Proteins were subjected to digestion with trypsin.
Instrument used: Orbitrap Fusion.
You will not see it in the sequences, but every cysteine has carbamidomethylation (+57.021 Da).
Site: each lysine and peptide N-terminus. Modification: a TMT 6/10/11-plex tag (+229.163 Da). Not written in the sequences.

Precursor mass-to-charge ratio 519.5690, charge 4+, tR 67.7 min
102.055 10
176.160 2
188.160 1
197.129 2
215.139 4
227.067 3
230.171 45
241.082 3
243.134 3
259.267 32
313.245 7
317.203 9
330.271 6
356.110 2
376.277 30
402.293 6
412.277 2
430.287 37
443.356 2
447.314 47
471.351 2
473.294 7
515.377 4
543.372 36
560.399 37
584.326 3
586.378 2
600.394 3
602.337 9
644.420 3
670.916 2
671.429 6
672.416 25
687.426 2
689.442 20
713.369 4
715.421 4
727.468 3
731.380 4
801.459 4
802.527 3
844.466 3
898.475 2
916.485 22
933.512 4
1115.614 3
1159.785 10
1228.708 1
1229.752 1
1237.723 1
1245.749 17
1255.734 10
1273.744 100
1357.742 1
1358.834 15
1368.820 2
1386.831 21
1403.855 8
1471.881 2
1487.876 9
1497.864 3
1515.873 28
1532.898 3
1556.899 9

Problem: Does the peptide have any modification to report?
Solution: No, none to report.

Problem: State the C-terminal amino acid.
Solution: K (lysine).

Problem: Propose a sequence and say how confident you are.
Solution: SLLEEDKIELAK
Estimated confidence: very high

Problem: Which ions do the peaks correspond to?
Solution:
b7	1273.744
y2	447.314
cleaved tag	230.171
b2	430.287
y3	560.399
b3	543.372
y1	376.277
b9	1515.873
b4	672.416
b6	916.485
b8	1386.831
y4	689.442
a7	1245.749
a8	1358.834
b7-H2O	1255.734
y6	1159.785
immonium E	102.055
int EDK	602.337
a9	1487.876
b1	317.203
y8	1403.855
int DK	473.294
a2	402.293
y4-H2O	671.429
int EDKI	715.421
a3	515.377
int EEDK	731.380
int LE-CO	215.139
b5	801.459
int LE	243.134
y9	1532.898
y5	802.527
int EDK-H2O	584.326
int KIE	600.394
b9-H2O	1497.864
a4	644.420
b8-H2O	1368.820
int KI-CO	443.356
b6-H2O	898.475
b2-H2O	412.277
int DKI	586.378
int KI	471.351

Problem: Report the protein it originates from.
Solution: Phosphoglycerate kinase (pgk, P40924), residues 236 to 247.

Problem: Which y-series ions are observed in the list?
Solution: y1, y2, y3, y4, y5, y6, y8 and y9.

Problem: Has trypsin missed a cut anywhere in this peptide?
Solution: Yes; the enzyme missed 1, after K7.